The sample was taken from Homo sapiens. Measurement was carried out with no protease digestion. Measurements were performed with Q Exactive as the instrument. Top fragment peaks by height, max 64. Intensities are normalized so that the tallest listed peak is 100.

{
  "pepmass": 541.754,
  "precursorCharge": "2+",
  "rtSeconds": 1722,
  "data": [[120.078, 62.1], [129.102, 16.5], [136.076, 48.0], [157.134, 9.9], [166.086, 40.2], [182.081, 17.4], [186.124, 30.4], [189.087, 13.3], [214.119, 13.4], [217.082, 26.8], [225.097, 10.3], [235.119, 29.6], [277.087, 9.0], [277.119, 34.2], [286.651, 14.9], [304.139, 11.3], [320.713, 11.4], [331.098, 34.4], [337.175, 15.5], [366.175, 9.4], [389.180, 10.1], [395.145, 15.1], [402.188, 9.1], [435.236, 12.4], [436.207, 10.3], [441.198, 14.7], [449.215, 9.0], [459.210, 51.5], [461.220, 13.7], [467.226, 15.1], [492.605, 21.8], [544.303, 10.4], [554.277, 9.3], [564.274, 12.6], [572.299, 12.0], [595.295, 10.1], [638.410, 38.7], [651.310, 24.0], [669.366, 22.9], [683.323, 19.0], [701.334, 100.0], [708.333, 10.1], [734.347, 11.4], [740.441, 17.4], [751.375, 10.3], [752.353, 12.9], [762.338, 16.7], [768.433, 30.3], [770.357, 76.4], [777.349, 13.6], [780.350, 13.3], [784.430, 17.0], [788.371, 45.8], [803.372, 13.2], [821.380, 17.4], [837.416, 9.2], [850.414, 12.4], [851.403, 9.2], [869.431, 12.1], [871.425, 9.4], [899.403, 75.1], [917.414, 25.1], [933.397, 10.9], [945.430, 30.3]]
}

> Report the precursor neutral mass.
The value is 1081.493 Da, the product of (m/z − 1.00728) and 2.

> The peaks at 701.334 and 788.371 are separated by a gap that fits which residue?
Between the peaks lies a gap of 87.037, matching serine (S), for which the residue mass is 87.032.

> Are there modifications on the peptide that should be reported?
No, none to report.

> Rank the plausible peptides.
1. HPSHLESEF (confidence 99%)

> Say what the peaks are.
166.086 [y1 +F], 945.430 [y8], 235.119 [b2 +HP], 459.210 [b4 +SH], 572.299 [b5 +L], 286.651 [b5 2+], 701.334 [b6 +E], 788.371 [b7 +S], 917.414 [b8 +E], 277.119 [y2-H2O], 304.139 [b3-H2O], 441.198 [b4-H2O], 554.277 [b5-H2O], 683.323 [b6-H2O], 770.357 [b7-H2O], 899.403 [b8-H2O], 189.087 [int(ES-CO)], 217.082 [int(ES)], 225.097 [int(SH)], 435.236 [int(PSHL)], 467.226 [int(SHLE)], 564.274 [int(PSHLE)], 651.310 [int(PSHLES)], 120.078 [imm F]

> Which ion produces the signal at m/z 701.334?
Identity of m/z 701.334: b6 - the first 6 residues (HPSHLE), charge 1+.

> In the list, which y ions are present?
y1 and y8.

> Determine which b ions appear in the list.
b2, b4, b5, b6, b7 and b8.